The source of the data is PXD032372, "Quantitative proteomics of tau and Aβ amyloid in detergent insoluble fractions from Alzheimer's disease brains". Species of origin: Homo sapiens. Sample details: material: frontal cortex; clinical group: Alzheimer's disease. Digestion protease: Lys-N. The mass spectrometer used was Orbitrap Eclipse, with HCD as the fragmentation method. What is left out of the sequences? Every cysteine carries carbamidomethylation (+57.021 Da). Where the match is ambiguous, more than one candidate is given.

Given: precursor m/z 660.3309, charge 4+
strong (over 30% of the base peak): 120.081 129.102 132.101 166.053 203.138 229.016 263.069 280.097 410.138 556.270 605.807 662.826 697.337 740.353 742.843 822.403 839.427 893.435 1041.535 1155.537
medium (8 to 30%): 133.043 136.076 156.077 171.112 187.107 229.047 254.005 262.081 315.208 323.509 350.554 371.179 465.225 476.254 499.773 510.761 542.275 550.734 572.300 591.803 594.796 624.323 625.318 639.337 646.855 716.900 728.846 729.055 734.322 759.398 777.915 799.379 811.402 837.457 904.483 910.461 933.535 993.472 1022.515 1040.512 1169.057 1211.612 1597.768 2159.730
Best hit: KAVSHSLNNCVNCLPGQKDVDVAL
Certainty: 0.90
Molecular formula: C110H184N34O37S2
Theoretical neutral mass: 2637.3003 Da
Error: -2.2 ppm
Residues the ladder does not order: K1-N8, P15-D21
Assigned peaks: 132.101 (y1); 133.043 (imm(C(cam))); 203.138 (y2); 371.179 (b10(3+)); 476.254 (b9(2+)); 556.270 (b10(2+)); 605.807 (b11(2+)); 662.826 (b12(2+)); 734.322 (b13-17(2+)); 742.843 (b13(2+)); 799.379 (b14(2+)); 837.457 (b8); 1169.057 (b21(2+)); 1597.768 (b14)
Probably mixed in: KNSLESYAFNM[+15.9949]/2 at m/z 660.30, with 166.053 (y1); 280.097 (y2); 572.300 (b5); 822.403 (b7); 893.435 (b8); 1040.512 (b9)